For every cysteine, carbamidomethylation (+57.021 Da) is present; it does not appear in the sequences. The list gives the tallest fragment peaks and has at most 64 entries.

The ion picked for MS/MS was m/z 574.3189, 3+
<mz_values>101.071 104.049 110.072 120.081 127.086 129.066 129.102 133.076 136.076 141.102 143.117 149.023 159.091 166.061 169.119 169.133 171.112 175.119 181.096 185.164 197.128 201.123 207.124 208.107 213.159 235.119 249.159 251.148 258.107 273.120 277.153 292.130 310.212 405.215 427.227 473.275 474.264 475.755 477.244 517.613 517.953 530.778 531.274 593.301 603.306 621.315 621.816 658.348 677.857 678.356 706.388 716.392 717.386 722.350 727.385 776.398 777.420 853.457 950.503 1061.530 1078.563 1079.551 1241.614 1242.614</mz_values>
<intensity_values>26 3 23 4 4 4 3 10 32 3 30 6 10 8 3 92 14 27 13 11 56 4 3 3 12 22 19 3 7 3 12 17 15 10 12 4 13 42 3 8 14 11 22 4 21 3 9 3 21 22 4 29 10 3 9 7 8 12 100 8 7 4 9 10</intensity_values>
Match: VAPVLYQPHLEALDR 99%
Modifications: none
Formula: C79H125N21O22
Theoretical neutral mass: 1719.9308 Da
Precursor mass error: +2.4 ppm
Explained intensity: 85%
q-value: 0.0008
Neutral mass: 1719.935 Da
Specificity: one end was not made by the enzyme
Residues whose order the peaks leave open: V1-A2, A12-D14
Annotation: y1+ 175.119, y4+ 474.264, y5+ 603.306, y6+ 716.392, y7+ 853.457, y7++ 427.227, y8+ 950.503, y8++ 475.755, y9+ 1078.563, y10+ 1241.614, y10++ 621.315, y11++ 677.857, y12++ 727.385, y13+++ 517.613, b2+ 171.112, y2-NH3+ 273.120, y9-NH3+ 1061.530, y9-H2O++ 530.778, y9-NH3++ 531.274, a2+ 143.117, int. PV-CO 169.133, int. VL-CO 185.164, int. PV 197.128, int. PH-CO 207.124, int. VL 213.159, int. PH 235.119, int. LY-CO 249.159, int. HL 251.148, int. LY 277.153, int. YQ 292.130, int. PVL 310.212, int. LYQ 405.215, int. PVLY 473.275, int. PHLE 477.244, imm(Q) 101.071, imm(H) 110.072, imm(Y) 136.076, y13+++ 13C 517.953, y11++ 13C 678.356, y10+ 13C 1242.614

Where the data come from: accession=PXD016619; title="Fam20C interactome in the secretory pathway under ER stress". This one is from Homo sapiens. The sample: strain: HepG2; material: cells; genotype: FLAG-tagged Fam20C overexpression; extract: anti-FLAG immunoprecipitation, in-gel digest. The protein sample was treated with trypsin for digestion. The instrument was Q Exactive, and the fragmentation method was HCD.